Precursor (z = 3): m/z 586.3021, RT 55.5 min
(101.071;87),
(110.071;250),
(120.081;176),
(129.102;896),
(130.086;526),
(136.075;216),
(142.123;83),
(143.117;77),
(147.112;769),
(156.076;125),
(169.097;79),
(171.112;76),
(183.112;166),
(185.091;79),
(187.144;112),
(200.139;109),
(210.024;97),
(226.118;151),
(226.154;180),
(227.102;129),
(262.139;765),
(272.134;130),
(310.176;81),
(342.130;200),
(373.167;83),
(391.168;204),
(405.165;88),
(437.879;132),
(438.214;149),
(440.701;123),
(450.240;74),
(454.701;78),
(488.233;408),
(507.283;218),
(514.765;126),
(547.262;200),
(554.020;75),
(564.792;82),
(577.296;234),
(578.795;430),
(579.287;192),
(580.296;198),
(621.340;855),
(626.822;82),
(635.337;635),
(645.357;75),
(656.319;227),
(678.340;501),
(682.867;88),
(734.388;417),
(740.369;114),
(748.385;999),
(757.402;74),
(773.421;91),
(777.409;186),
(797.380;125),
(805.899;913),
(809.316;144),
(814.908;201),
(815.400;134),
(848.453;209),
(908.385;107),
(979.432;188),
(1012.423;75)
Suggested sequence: RDFQPVREQIPEDK (0.99)
Modifications: none
Monoisotopic mass: 1755.8904 Da
Mass error: -3.4 ppm
Matched intensity: 56%
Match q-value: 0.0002
Source protein: Plasma membrane calcium-transporting ATPase 3 (ATP2B3, Q16720)
Observed mass: 1755.884 Da
What each peak is:
  748.39 b12^2
  805.90 b13^2
  129.10 y1-18
  147.11 y1
  262.14 y2
  635.34 b10^2
  130.09 y1-17
  578.80 b9^2
  734.39 y12-18^2
  488.23 y4
  547.26 b4
  342.13 int PED
  580.30 parent-18^3
  120.08 imm. F
  226.12 int QP
  272.13 b2
  227.10 int PE
  514.77 b8^2
  797.38 b13-17^2
  101.07 imm. Q
  373.17 y3-18
  626.82 b10-17^2
  450.24 b7^2
Looks chimeric with: M[+15.9949]DENRFVAVTSSNAAK [z=3] - y6 577.30, y7 678.34, y8 777.41, b7 908.39, b8 979.43

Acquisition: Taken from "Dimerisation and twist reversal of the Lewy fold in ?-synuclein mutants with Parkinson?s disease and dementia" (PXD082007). Organism of origin: Homo sapiens. Recorded for this sample: material: brain; extract: sarkosyl-insoluble fraction; clinical group: Parkinson's disease; method: label-free LC-MS/MS, Q Exactive Plus. Digestion: trypsin. Acquired with HCD fragmentation.